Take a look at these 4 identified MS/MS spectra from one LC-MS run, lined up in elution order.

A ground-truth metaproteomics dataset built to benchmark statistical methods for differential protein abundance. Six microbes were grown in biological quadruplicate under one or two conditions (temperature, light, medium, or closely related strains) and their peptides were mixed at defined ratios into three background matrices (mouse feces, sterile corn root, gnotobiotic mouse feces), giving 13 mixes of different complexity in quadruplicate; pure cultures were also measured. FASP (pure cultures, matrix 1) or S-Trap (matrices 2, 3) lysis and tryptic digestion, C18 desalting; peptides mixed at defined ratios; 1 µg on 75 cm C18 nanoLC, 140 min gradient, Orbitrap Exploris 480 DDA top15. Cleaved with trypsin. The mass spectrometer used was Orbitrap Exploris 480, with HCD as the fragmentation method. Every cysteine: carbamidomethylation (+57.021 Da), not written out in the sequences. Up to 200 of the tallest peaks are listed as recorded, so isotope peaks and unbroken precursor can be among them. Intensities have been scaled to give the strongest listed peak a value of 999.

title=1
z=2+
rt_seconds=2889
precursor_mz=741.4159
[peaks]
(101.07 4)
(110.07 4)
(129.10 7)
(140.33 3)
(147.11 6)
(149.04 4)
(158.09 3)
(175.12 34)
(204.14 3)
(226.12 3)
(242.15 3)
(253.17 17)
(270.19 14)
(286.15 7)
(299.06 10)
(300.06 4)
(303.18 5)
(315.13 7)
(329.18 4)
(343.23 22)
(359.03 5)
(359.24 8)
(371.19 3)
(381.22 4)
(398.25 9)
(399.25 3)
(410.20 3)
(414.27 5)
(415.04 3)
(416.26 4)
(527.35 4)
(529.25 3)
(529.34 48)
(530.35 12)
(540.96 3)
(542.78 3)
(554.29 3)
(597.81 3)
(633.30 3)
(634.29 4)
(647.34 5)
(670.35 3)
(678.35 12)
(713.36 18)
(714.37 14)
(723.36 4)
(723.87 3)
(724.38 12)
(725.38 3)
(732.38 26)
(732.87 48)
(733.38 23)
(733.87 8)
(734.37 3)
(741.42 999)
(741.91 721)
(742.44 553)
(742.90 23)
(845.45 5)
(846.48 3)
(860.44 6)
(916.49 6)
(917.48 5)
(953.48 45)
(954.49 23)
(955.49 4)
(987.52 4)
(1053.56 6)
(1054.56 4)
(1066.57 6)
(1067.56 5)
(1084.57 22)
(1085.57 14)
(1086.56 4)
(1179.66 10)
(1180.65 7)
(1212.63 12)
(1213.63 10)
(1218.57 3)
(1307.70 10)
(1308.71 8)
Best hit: LRQPQQSDLIQR
Probability: 99%
Theoretical neutral mass: 1480.8110 Da | Explained intensity: 67% | Bond coverage: 7 of 11
Marked peaks: 741.42: parent++ | 741.91: parent++ 13C | 529.34: y4+ | 953.48: b8+ | 175.12: y1+ | 1084.57: y9+ | 253.17: b2-NH3+ | 270.19: b2+ | 1212.63: y10+ | 530.35: y4+ 13C | 1307.70: b11+ | 1213.63: y10+ 13C | 1179.66: b10+ | 398.25: b3+ | 1308.71: b11+ 13C | 286.15: y2-NH3+ | 1066.57: b9+ | 303.18: y2+ | 381.22: b3-NH3+ | 987.52: y8+ | 101.07: imm(Q) | 416.26: y3+ | 158.09: y1-NH3+ | 226.12: internal QP | 597.81: y10-H2O++ | 242.15: internal IQ

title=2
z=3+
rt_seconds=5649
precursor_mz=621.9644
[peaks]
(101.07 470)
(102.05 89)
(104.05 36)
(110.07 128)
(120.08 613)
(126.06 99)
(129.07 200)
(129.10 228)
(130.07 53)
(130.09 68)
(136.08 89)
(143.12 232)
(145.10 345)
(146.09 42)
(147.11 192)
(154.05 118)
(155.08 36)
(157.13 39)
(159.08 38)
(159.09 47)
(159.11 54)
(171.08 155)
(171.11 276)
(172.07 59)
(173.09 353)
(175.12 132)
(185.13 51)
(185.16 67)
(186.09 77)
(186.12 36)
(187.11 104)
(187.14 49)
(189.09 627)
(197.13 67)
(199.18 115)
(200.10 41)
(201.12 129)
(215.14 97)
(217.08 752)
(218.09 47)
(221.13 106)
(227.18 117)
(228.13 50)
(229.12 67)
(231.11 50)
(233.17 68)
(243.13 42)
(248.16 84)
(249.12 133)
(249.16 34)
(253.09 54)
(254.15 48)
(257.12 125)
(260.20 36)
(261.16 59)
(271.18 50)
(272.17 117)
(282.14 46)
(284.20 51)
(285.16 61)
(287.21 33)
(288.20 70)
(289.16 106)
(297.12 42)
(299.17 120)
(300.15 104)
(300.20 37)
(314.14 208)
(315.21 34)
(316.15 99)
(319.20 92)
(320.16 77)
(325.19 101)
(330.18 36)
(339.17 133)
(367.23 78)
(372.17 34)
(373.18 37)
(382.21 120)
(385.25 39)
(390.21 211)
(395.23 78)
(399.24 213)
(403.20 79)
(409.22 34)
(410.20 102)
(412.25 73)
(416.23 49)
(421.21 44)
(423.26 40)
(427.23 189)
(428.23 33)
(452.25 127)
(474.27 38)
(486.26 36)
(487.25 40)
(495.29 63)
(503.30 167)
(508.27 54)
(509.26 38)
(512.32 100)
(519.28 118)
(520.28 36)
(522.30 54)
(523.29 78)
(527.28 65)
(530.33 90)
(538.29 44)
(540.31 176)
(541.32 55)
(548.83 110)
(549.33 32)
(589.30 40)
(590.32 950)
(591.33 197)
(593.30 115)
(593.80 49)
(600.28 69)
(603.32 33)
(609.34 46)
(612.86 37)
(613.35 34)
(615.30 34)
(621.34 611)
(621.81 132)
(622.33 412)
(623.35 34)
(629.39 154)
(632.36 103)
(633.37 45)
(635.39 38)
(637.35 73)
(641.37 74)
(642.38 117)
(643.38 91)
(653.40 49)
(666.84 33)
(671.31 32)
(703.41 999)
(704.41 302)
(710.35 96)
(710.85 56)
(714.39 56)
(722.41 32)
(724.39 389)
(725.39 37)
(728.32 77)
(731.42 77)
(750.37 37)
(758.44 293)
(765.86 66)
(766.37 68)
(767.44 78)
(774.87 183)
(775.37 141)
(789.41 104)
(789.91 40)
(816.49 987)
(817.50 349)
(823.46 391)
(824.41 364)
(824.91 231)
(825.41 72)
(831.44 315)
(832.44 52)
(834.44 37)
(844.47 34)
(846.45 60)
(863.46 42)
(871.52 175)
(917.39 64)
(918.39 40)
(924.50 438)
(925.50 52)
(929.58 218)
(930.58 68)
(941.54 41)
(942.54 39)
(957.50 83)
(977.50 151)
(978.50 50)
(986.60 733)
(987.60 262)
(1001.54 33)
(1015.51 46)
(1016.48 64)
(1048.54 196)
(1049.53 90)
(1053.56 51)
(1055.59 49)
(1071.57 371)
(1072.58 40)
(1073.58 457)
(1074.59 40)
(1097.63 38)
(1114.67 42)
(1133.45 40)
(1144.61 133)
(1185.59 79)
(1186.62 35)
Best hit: SEVESFHAMDVLAEATK
Probability: 99%
Theoretical neutral mass: 1862.8720 Da | Explained intensity: 22% | Bond coverage: 14 of 16 | Organism: Rhizobium johnstonii
Marked peaks: 217.08: b2+ | 189.09: a2+ | 120.08: imm(F) | 824.41: y15++ | 824.91: y15++ 13C | 129.10: y1-H2O+ | 1048.54: y10+ | 147.11: y1+ | 774.87: y14++ | 977.50: y9+ | 775.37: y14++ 13C | 110.07: imm(H) | 519.28: y5+ | 593.30: y11++ | 632.36: y6+ | 316.15: b3+ | 710.35: y13++ | 319.20: y3+ | 1049.53: y10+ 13C | 102.05: imm(E) | 248.16: y2+ | 1185.59: y11+ | 731.42: y7+ | 825.41: y15++ 13C2 | 766.37: y14-NH3++ | 130.09: y1-NH3+ | 765.86: y14-H2O++ | 846.45: y8+ | 710.85: y13++ 13C | 284.20: internal VLA | 978.50: y9+ 13C | 593.80: y11++ 13C | 218.09: b2+ 13C | 633.37: y6+ 13C | 1133.45: b10+ | 104.05: imm(M) | 520.28: y5+ 13C | 372.17: internal SFH | 666.84: y12++
Likely also present: GAQGLLISITGGR (2+, m/z 621.87): 129.07: b2+ | 175.12: y1+ | 257.12: b3+ | 289.16: y3+ | 314.14: b4+ | 390.21: y4+ | 427.23: b5+ | 503.30: y5+ | 540.31: b6+ | 590.32: y6+ | 653.40: b7+ | 703.41: y7+ | 816.49: y8+ | 929.58: y9+ | 986.60: y10+

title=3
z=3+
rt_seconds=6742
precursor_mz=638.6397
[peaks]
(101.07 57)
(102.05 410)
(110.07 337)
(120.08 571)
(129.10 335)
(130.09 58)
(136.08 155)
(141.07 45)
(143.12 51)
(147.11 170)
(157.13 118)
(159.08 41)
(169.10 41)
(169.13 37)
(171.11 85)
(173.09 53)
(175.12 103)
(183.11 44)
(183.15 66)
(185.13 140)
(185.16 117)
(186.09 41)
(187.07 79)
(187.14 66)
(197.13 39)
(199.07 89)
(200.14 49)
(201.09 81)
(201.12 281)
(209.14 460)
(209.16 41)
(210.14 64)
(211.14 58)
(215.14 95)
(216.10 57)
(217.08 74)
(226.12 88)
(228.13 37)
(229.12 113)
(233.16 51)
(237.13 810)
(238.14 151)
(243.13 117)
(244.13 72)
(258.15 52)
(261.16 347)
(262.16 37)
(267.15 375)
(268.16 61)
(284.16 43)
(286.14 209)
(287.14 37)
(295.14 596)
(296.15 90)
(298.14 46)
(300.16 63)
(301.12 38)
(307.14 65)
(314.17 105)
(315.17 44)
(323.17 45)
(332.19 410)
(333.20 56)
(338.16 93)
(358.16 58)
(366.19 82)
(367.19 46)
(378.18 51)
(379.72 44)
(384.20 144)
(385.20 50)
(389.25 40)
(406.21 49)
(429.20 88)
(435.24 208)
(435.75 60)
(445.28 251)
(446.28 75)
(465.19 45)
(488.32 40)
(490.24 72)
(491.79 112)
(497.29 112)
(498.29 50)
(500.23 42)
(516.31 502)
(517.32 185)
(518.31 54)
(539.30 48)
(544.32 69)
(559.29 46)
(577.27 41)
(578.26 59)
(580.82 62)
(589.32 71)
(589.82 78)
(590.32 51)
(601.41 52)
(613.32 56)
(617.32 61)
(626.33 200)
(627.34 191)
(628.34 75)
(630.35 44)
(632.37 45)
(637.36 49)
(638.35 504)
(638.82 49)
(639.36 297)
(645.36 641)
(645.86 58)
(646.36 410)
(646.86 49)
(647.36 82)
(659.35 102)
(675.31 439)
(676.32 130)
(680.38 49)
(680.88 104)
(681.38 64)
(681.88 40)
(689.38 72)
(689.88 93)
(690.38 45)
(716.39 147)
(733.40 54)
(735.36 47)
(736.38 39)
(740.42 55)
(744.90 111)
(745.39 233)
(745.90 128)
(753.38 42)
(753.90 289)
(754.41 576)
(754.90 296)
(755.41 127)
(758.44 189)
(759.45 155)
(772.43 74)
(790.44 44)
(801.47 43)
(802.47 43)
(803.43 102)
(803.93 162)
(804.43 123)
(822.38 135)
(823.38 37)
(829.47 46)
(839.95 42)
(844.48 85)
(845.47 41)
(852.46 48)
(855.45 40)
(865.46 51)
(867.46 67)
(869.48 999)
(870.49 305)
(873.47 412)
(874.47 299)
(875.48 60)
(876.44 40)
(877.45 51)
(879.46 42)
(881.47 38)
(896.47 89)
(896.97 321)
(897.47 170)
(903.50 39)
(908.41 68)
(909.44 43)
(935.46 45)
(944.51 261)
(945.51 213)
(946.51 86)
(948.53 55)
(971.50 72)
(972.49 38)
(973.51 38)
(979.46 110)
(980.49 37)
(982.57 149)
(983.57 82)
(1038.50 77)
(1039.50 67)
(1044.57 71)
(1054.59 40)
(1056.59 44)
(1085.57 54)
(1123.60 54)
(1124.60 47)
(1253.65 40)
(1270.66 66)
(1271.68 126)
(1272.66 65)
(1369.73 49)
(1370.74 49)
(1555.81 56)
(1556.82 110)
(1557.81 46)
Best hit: ALM(ox)NLGYEALFPAEACK
Probability: 90%
Theoretical neutral mass: 1912.9063 Da | Explained intensity: 14% | Bond coverage: 10 of 16
Marked peaks: 120.08: imm(F) | 675.31: y6+ | 102.05: imm(E) | 129.10: y1-H2O+ | 147.11: y1+ | 136.08: imm(Y) | 185.13: b2+ | 822.38: y7+ | 676.32: y6+ 13C | 157.13: a2+ | 979.46: b9+ | 338.16: y6++ | 908.41: b8+ | 307.14: y2+ | 1272.66: b12-CH4SO+ | 578.26: y5+ | 130.09: y1-NH3+ | 378.18: y3+ | 559.29: b5+ | 935.46: y8+ | 577.27: y15+++ | 823.38: y7+ 13C
Likely also present: HVFLEKPPGATLSEVADLEALANK (4+, m/z 638.10): 237.13: b2+ | 261.16: y2+ | 332.19: y3+ | 384.20: b3+ | 445.28: y4+ | 497.29: b4+ | 516.31: y5+ | 626.33: b5+ | 645.36: y6+ | 758.44: y7+ | 873.47: y8+ | 944.51: y9+ | 948.53: b8+

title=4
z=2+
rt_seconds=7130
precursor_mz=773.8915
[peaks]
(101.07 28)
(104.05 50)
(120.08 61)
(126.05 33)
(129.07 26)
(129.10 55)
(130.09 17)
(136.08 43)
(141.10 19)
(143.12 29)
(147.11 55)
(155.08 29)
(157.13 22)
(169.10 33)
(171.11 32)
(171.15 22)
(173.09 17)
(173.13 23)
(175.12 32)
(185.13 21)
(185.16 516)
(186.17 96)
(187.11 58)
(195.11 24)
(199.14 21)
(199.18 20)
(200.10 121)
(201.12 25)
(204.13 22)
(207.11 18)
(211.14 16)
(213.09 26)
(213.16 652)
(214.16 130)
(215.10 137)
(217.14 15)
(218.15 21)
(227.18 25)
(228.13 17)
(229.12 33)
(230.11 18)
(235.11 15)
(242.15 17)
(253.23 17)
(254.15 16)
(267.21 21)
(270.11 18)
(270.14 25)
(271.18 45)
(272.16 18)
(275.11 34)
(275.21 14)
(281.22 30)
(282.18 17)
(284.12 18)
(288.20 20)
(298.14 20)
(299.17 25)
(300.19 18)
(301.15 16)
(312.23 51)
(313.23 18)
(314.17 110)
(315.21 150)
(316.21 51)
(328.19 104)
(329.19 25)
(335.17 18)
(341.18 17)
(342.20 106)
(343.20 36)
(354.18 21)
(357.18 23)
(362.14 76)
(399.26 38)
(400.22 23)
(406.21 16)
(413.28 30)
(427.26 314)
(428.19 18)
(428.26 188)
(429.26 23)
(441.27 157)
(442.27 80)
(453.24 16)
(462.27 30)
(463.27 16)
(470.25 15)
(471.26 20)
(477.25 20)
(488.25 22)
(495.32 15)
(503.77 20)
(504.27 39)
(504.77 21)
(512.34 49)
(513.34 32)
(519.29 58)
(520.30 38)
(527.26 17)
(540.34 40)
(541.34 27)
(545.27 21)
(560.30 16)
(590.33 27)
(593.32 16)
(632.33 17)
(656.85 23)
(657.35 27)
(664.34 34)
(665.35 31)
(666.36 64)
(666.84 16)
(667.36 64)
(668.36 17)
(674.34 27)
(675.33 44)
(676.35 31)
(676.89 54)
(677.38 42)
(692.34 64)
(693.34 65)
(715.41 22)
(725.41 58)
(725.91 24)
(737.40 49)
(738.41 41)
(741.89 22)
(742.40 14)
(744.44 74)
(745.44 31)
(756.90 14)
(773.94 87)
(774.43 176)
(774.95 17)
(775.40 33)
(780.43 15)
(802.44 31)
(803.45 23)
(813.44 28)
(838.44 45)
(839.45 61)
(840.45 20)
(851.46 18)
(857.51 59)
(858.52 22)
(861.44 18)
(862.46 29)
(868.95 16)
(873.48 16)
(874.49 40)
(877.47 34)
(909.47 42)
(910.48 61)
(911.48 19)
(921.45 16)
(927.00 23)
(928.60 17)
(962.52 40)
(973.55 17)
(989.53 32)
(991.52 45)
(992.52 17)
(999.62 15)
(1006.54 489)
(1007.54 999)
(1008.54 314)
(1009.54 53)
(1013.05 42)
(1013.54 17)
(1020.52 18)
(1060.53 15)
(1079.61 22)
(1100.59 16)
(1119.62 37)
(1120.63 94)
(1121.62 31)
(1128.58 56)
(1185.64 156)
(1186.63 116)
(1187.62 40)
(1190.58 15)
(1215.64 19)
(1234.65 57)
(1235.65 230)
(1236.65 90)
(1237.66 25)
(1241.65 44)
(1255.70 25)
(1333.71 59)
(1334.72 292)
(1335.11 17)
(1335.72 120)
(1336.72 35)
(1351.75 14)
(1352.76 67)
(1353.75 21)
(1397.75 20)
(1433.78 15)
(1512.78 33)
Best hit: DVM(ox)PDVNAVLAAMGK
Probability: 90%
Theoretical neutral mass: 1545.7531 Da | Explained intensity: 8% | Bond coverage: 9 of 14
Marked peaks: 1185.64: y12+ | 215.10: b2+ | 1186.63: y12+ 13C | 362.14: b3+ | 187.11: a2+ | 129.10: y1-H2O+ | 147.11: y1+ | 104.05: imm(M) | 874.49: y9+ | 590.33: y6+ | 204.13: y2+ | 741.89: parent-CH4SO++ | 298.14: b3-CH4SO+ | 477.25: y5+ | 973.55: y10+ | 130.09: y1-NH3+ | 666.84: y13++ | 406.21: y4+ | 593.32: y12++
Likely also present: IVVDLPATAFGFPAK (2+, m/z 773.44): 213.16: b2+ | 218.15: y2+ | 312.23: b3+ | 427.26: b4+ | 462.27: y4+ | 519.29: y5+ | 540.34: b5+ | 666.36: y6+ | 737.40: y7+ | 838.44: y8+ | 1006.54: y10+ | 1119.62: y11+ | 1234.65: y12+ | 1333.71: y13+